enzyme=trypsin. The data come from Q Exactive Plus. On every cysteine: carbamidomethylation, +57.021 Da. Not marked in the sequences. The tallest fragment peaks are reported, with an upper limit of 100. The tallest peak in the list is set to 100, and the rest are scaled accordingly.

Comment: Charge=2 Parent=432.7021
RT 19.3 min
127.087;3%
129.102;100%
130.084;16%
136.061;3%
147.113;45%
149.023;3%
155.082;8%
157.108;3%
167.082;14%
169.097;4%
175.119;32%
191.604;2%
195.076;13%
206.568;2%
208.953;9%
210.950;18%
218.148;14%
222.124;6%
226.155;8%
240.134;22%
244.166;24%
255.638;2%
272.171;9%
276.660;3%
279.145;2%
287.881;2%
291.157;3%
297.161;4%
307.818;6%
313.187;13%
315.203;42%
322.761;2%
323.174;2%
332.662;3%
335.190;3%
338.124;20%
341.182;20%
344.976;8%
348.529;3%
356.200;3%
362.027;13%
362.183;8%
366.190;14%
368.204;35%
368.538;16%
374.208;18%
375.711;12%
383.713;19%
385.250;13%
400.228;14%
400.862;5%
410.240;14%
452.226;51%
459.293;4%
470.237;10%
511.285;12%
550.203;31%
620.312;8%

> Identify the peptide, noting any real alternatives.
RT(ph)PDPAK
Est. probability: 95%
Lower-ranked matches: none close

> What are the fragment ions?
y1-H2O (129.102), y1-NH3 (130.084), y1 (147.113), y2 (218.148), y3 (315.203), b2 (338.124), precursor-H3PO4++ (383.713), b4-H3PO4 (452.226), b4 (550.203), b6-H3PO4 (620.312)

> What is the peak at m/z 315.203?
Peak at m/z 315.203, assigned y3: the last 3 residues (PAK), charge 1+.

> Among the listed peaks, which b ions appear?
b2 and b4.